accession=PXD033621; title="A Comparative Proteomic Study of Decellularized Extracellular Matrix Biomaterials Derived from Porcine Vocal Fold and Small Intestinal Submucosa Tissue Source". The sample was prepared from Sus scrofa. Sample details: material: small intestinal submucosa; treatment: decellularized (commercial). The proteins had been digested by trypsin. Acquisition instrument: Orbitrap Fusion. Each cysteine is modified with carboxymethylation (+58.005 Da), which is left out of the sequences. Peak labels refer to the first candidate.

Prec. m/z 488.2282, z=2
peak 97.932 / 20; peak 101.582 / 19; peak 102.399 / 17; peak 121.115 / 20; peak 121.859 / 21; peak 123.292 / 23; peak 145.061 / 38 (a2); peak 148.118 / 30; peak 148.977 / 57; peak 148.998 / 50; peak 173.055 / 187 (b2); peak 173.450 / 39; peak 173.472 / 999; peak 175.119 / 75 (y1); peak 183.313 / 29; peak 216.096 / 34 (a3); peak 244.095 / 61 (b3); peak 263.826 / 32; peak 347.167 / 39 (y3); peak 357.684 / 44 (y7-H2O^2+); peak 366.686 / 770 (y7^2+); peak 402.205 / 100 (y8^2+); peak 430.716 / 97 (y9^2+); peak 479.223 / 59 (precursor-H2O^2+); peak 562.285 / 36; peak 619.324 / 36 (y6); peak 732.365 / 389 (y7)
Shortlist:
1. DGAP[Oxidation]GSKGDR	fairly confident
Modifications: oxidation on P4 | Monoisotopic mass: 974.4417 Da | Mass error: +0.1 ppm | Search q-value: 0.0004 | Protein's organism: Sus scrofa | Precursor neutral mass: 974.442 Da